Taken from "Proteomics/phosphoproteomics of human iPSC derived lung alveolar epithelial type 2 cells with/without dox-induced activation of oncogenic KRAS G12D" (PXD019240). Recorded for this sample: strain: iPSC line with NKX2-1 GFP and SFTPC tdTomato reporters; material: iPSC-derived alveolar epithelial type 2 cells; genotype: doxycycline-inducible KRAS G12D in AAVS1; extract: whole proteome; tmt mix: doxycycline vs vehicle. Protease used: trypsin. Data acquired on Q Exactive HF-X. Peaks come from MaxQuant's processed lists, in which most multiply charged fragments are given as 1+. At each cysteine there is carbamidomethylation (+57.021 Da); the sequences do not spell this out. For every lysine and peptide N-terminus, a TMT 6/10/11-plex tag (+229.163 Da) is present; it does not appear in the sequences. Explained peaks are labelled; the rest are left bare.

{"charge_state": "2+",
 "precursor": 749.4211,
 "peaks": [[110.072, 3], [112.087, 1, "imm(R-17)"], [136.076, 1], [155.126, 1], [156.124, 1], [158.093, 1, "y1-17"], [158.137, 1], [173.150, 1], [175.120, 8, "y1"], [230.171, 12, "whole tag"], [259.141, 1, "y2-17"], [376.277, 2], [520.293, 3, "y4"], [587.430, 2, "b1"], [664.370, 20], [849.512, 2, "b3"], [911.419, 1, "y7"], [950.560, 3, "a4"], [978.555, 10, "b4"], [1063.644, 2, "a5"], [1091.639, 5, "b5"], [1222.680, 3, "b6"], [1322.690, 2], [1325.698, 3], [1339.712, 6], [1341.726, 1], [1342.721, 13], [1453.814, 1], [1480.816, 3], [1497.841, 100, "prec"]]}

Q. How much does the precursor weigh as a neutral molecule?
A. 1496.828 Da, i.e. (m/z − 1.00728) × 2.

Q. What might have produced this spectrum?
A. KMMEIMTR
Estimated confidence: 99%

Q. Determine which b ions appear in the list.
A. b1, b3, b4, b5 and b6.

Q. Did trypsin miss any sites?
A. 1 altogether: after K1.